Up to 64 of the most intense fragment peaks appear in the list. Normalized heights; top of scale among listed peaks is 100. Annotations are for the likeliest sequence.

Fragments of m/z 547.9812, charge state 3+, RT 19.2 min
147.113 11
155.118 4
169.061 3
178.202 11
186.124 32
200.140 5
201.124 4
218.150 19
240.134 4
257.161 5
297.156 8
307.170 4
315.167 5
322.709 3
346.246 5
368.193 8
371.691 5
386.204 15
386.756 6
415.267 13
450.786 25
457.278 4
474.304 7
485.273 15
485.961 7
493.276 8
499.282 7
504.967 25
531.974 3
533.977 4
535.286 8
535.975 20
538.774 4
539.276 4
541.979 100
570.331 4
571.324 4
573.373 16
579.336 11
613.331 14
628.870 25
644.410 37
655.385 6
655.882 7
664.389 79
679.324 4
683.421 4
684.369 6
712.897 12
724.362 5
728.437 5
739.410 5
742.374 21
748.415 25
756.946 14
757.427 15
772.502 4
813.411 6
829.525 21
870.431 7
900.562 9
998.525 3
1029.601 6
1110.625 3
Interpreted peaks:
y1	147.113
y2	218.150
y3	346.246
y4	474.304
y5	573.373
y6	644.410
y6++	322.709
y7	772.502
y7++	386.756
y8	829.525
y8++	415.267
y9	900.562
y9++	450.786
y10	1029.601
y11++	579.336
y12++	628.870
y13++	664.389
y14++	728.437
y14+++	485.961
y15++	756.946
y15+++	504.967
b3	315.167
b4	386.204
b5	485.273
b6	613.331
b6++	307.170
b7	742.374
b7++	371.691
b8	813.411
b9	870.431
b10	998.525
b11++	535.286
b14++	712.897
b15++	748.415
y2-H2O	200.140
y2-NH3	201.124
y4-NH3	457.278
y11-H2O++	570.331
y13-H2O++	655.385
y13-NH3++	655.882
b2-H2O	169.061
b3-H2O	297.156
b4-H2O	368.193
b7-H2O	724.362
b15-H2O++	739.410
parent-H2O+++	541.979
int(GK)	186.124
int(QK)	257.161
Proposed sequence: [Acetyl]-SGKAVQEAGKAVQKAK, 99%
PTMs: acetylation on the N-terminus
Precursor mass error: +0.5 ppm
Backbone bonds with an ion: 15 of 15
Organism: Physcomitrium patens
Order not shown by the fragments: none

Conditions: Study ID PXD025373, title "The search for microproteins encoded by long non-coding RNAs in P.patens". The sample was prepared from Physcomitrium patens. Endogenous peptide extraction as described previously; LC-MS/MS on a Q Exactive HF. Data were acquired on peptides that had not been treated with a protease. Spectra from Q Exactive HF, fragmentation method HCD.